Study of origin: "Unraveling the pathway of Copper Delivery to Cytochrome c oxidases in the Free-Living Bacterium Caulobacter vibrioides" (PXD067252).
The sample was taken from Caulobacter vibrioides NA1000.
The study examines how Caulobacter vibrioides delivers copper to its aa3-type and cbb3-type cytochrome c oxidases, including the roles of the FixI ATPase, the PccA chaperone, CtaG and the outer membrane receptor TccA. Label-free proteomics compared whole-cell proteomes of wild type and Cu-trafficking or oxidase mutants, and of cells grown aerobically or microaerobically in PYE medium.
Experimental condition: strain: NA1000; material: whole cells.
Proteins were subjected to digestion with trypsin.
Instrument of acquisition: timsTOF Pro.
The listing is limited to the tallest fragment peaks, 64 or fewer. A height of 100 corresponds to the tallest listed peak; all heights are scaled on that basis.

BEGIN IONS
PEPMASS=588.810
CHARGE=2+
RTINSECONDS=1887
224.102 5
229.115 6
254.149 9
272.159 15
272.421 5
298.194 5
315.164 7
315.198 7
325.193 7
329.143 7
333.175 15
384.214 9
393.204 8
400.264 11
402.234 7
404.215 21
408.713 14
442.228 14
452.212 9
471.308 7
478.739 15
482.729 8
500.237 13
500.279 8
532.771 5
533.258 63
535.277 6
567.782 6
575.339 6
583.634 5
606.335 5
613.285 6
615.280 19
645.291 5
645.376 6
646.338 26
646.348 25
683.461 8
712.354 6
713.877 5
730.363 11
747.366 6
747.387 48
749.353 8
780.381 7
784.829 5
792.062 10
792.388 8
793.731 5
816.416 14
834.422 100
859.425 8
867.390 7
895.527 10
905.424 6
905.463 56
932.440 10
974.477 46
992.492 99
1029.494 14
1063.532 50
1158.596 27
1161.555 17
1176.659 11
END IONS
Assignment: LASASTLEAEGK, 99%
PTMs: none; Molecular formula: C49H85N13O20; Calculated monoisotopic mass: 1175.6034 Da; Bond coverage: 9 of 11; Organism: Caulobacter vibrioides
What each peak is: 333.175 [y3] | 404.215 [y4] | 533.258 [y5] | 646.338 [y6] | 747.387 [y7] | 834.422 [y8] | 905.463 [y9] | 992.492 [y10] | 1063.532 [y11] | 272.159 [b3] | 315.164 [y3-18] | 730.363 [y7-17] | 816.416 [y8-18] | 408.713 [y8-18(2+)] | 974.477 [y10-18] | 254.149 [b3-18] | 325.193 [b4-18]